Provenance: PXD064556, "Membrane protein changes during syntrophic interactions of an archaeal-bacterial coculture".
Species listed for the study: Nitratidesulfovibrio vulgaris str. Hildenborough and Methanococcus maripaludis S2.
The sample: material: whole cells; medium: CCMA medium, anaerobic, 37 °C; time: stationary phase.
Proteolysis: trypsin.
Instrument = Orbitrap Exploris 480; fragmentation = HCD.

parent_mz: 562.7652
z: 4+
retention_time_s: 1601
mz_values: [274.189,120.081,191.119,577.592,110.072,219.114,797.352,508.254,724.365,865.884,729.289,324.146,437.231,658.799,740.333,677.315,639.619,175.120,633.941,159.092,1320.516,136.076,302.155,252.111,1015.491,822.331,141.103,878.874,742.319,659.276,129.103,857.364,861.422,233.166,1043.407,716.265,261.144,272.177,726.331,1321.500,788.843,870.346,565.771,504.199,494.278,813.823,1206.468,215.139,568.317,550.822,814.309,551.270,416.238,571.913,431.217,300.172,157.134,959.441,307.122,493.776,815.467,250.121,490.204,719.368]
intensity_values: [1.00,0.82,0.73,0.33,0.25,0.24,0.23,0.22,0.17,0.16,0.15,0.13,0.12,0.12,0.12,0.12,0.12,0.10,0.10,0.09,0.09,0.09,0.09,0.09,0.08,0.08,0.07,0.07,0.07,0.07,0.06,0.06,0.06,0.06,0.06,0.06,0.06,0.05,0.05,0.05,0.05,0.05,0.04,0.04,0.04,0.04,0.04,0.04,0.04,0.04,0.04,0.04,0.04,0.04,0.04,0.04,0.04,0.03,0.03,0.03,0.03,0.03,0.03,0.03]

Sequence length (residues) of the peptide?
19 residues.

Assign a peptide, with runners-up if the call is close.
AFLWHNYGEDGPHYTADVR, 99%

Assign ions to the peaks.
ion	m/z
immonium H	110.072
immonium F	120.081
immonium Y	136.076
immonium W	159.092
y1	175.120
a2	191.119
b2	219.114
HN internal	252.111
LW-CO internal	272.177
y2	274.189
LW internal	300.172
WH internal	324.146
y7^2+	431.217
LWH internal	437.231
y9^2+	508.254
y10^2+	565.771
y15^3+	577.592
y16^3+	639.619
y12^2+	658.799
y17^3+	677.315
y6	724.365
y18^3+	726.331
y13^2+	740.333
y14-NH3^2+	788.843
y14^2+	797.352
y15-NH3^2+	857.364
y7	861.422
y15^2+	865.884
y9	1015.491

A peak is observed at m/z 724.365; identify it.
The ion observed at m/z 724.365 is y6. It represents the last 6 residues (YTADVR), charge 1+.